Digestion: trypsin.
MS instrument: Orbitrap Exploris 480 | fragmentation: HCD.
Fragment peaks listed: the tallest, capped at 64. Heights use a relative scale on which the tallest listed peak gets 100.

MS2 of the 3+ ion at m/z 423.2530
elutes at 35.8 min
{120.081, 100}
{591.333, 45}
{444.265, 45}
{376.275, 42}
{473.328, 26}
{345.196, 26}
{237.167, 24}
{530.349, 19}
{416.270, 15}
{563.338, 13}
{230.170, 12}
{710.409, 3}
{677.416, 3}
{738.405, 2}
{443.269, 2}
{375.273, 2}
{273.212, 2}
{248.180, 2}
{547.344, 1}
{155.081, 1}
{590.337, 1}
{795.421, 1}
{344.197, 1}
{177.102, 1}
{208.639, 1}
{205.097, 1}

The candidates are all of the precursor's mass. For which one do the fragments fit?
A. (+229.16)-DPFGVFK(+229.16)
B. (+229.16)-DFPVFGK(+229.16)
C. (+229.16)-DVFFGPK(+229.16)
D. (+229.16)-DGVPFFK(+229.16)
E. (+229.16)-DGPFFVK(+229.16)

Choose C, (+229.16)-DVFFGPK(+229.16).

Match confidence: 0.99
Ion assignments:
- Imm-F, 120.081
- b3, 591.333
- b2, 444.265
- y1, 376.275
- y2, 473.328
- b1, 345.196
- y2^2, 237.167
- y3, 530.349
- a2, 416.270
- a3, 563.338
- tag ion, 230.170
- a4, 710.409
- y4, 677.416
- b4, 738.405
- int. GP, 155.081
- b5, 795.421
- int. FG-CO, 177.102
- int. FG, 205.097